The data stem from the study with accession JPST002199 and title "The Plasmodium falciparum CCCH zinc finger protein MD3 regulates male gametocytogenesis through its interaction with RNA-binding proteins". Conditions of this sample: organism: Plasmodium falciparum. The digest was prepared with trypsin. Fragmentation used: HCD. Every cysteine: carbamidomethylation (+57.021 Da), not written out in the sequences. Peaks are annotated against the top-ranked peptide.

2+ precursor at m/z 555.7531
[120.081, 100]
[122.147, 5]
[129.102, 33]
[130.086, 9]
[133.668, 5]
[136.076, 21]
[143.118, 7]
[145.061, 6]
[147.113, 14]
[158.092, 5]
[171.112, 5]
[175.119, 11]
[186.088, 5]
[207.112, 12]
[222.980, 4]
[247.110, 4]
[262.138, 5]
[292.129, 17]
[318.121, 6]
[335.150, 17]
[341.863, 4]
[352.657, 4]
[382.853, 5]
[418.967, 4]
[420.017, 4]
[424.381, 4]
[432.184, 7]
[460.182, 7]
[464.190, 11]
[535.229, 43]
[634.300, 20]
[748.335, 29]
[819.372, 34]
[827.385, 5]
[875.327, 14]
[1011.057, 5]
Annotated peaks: 175.119: y(1)+ +R, 335.150: y(2)+ +C, 464.190: y(3)+ +E, 535.229: y(4)+ +A, 634.300: y(5)+ +V, 748.335: y(6)+ +N, 819.372: y(7)+ +A, 145.061: b(2)+ +SG, 292.129: b(3)+ +F, 158.092: y(1)-NH3+, 318.121: y(2)-NH3+, 460.182: b(5)-NH3+, 143.118: internal VA-CO, 171.112: internal VA, 186.088: internal AN, 120.081: Imm-F
Possible peptides:
* SGFANVAECR (99%)
Modified residues: only the fixed ones
Formula: C45H71N15O16S
Error: -0.7 ppm
Matched intensity: 65%
Cleavages seen: 8 of 9
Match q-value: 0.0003
Residues whose order the peaks leave open: S1-G2